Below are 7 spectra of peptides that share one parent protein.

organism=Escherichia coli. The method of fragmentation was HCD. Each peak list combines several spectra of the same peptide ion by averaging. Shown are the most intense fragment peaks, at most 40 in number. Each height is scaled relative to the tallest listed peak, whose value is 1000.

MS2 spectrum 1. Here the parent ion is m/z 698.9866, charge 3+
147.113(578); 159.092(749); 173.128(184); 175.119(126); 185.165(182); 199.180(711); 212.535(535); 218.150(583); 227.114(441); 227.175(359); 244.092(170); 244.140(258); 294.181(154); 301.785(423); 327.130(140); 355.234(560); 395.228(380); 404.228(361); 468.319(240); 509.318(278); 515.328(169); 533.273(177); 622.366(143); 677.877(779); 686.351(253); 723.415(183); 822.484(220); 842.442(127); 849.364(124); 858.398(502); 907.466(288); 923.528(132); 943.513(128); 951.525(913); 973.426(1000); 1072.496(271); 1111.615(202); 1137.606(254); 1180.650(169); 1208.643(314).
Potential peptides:
* LIQLMNET[Phospho]VDGDYQTFK [near certain, 99%]
Matched peaks: y1 (147.113); a2 (199.180); b2 (227.175); y2 (294.181); b3 (355.234); y3 (395.228); b4 (468.319); y5 (686.351); b7 (842.442); y7 (858.398); y8 (973.426); y9 (1072.496)

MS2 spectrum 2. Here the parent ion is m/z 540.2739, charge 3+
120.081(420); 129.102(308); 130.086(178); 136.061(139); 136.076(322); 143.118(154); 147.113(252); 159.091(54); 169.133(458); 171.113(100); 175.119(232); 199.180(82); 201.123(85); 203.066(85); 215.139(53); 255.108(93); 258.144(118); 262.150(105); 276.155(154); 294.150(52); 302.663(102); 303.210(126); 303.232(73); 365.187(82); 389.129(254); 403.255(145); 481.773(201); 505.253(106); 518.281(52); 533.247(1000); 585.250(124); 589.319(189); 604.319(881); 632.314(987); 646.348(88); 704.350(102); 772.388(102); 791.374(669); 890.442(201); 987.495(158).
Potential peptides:
* DRFNVPVSDADI[Methyl]EK [near certain, 99%]
Matched peaks: immonium F (120.081); y1-H2O (129.102); y1-NH3 (130.086); y1 (147.113); internal SD (203.066); b2-NH3 (255.108); y2-H2O (258.144); y2 (276.155); b6 2+ (365.187); internal SDAD (389.129); y3 (403.255); a4 (505.253); y4 (518.281); b4 (533.247); internal PVSDAD (585.250); y5 (589.319); a5 (604.319); b5 (632.314); y6 (704.350); y7 (791.374); y8 (890.442); y9 (987.495)

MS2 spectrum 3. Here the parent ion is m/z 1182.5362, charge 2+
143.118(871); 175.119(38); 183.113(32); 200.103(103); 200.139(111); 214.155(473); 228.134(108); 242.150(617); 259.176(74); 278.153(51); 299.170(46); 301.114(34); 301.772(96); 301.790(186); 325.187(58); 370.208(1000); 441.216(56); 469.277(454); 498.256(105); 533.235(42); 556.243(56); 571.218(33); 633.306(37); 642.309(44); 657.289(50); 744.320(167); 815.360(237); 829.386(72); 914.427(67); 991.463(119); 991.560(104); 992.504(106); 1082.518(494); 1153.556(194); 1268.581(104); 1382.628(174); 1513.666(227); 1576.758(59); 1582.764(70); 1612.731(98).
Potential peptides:
* VPY[Phospho]IAQVMNDAPAVASTDYMK [near certain, 99%]
Matched peaks: internal AVA (242.150); y2 (278.153); internal AQV (299.170); internal NDA (301.114); y3 (441.216); y4 (556.243); y5 (657.289); y6 (744.320); y7 (815.360); y8 (914.427); y10 (1082.518); y11 (1153.556); y12 (1268.581); y13 (1382.628); y14 (1513.666); y15 (1612.731)

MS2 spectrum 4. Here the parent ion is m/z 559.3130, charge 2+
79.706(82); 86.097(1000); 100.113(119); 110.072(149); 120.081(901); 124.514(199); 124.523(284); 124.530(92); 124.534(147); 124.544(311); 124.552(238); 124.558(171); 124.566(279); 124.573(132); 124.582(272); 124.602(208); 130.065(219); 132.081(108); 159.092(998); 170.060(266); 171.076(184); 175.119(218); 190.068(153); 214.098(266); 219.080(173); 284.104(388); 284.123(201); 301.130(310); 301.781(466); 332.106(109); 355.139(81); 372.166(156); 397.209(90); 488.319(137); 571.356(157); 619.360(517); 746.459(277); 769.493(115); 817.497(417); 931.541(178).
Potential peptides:
* WNAI[Methyl]MTVLR [near certain, 99%]
Matched peaks: immonium L/I (86.097); immonium W (159.092); y1 (175.119); b2-NH3 (284.104); b2 (301.130); b3-NH3 (355.139); b3 (372.166); y4 (488.319); y5 (619.360); y6 (746.459); y7 (817.497); y8 (931.541)

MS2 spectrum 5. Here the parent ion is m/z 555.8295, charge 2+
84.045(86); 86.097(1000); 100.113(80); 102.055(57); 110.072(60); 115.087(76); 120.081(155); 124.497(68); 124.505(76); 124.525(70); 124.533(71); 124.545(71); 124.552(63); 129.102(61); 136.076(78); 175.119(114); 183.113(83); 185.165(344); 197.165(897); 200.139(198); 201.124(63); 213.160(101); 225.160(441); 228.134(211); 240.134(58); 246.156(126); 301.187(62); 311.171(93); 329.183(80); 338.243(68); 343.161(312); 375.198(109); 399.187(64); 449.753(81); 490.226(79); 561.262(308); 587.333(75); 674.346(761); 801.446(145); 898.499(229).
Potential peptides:
* LVPI[Methyl]IADEAR [near certain, 99%]
Matched peaks: immonium E-H2O (84.045); immonium L/I (86.097); immonium E (102.055); y1 (175.119); a2 (185.165); internal PI[Methyl]-CO (197.165); b2 (213.160); internal PI[Methyl] (225.160); y2 (246.156); internal PI[Methyl]I (338.243); y3 (375.198); y8 2+ (449.753); y4 (490.226); y5 (561.262); y6 (674.346); y7 (801.446); y8 (898.499)

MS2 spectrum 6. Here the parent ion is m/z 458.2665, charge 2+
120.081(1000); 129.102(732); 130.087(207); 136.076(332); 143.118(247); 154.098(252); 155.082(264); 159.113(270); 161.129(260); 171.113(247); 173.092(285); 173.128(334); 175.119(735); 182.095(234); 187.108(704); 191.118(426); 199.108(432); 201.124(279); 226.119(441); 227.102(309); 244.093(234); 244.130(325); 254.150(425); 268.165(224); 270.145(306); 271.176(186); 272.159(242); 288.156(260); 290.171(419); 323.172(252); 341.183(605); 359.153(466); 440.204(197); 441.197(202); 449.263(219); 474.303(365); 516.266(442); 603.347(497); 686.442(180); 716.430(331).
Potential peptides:
* QAIESVIR [near certain, 99%]
Matched peaks: y1 (175.119); b2-H2O (182.095); y2-NH3 (271.176); precursor-H2O 2+ (449.263); y4 (474.303); y5 (603.347); y6 (716.430)

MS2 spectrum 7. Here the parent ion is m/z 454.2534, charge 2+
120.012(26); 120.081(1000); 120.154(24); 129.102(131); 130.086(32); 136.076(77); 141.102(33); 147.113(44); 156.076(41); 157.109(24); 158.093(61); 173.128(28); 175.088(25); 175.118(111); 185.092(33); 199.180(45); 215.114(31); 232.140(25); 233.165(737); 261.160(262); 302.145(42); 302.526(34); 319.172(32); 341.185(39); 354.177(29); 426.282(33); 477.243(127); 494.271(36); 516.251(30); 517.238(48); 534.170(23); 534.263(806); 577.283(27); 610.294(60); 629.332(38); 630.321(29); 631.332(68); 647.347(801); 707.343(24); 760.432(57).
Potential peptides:
* FLIGGTSGR [near certain, 99%]
Matched peaks: immonium F (120.081); y1-H2O (157.109); y1-NH3 (158.093); y1 (175.118); y2-NH3 (215.114); y2 (232.140); a2 (233.165); b2 (261.160); y3-NH3 (302.145); y3 (319.172); y5 (477.243); y6-H2O (516.251); y6-NH3 (517.238); y6 (534.263); y7-H2O (629.332); y7-NH3 (630.321); y7 (647.347); y8 (760.432)

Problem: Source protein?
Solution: Pyruvate dehydrogenase E1 component (aceE, P0AFG8).

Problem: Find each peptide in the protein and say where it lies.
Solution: QAIESVIR (19-26), WNAIMTVLR (88-96), LIQLMNETVDGDYQTFK (311-327), DRFNVPVSDADIEK (423-436), LVPIIADEAR (516-525), FLIGGTSGR (623-631), VPYIAQVMNDAPAVASTDYMK (786-806).

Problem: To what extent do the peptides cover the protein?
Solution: Residue count: 88 covered of 887 total (10%).